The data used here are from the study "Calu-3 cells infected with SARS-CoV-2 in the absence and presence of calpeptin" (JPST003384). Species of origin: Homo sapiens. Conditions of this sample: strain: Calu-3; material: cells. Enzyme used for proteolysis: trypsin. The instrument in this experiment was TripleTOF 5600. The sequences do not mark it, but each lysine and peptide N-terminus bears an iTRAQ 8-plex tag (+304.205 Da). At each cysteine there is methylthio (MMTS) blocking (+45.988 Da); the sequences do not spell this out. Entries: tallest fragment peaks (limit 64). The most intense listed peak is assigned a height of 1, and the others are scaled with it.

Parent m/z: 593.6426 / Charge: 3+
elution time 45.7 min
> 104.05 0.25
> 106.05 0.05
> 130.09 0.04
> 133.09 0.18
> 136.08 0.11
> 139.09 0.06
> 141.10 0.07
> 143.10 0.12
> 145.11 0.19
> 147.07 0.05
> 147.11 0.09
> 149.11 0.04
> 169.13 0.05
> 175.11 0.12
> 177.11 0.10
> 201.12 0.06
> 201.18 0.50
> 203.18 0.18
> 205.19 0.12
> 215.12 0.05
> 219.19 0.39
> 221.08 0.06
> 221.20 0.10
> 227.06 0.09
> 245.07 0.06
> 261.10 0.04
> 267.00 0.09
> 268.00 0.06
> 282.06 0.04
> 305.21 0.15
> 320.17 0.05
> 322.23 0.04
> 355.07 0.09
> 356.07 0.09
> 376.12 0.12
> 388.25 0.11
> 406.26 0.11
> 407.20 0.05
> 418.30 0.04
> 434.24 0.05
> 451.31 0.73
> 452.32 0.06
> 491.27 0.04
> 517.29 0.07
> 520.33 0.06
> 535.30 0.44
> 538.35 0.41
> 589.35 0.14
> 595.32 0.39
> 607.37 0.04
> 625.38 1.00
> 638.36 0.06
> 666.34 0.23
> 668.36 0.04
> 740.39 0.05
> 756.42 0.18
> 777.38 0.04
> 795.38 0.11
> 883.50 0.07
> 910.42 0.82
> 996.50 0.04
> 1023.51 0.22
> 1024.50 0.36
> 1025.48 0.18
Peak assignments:
| m/z | ion |
|---|---|
| 451.31 | y1 |
| 538.35 | y2 |
| 625.38 | y3 |
| 756.42 | y4 |
| 406.26 | b1 |
| 535.30 | b2 |
| 666.34 | b3 |
| 795.38 | b4 |
| 910.42 | b5 |
| 1023.51 | b6 |
| 520.33 | y2-H2O |
| 607.37 | y3-H2O |
| 517.29 | b2-H2O |
| 777.38 | b4-H2O |
| 638.36 | a3 |
| 227.06 | ED-H2O internal |
| 245.07 | ED internal |
| 376.12 | MED internal |
| 104.05 | M immonium |
| 305.21 | tag ion |
First choice: TEMEDLMSSK
Confidence in the match: 0.99
Modifications: only the fixed ones
Theoretical neutral mass: 1777.9051 Da
Intensity explained: 52%
Bonds covered: 9 of 9
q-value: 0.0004
From protein: Myosin-9 (MYH9, P35579)
Taxon: Homo sapiens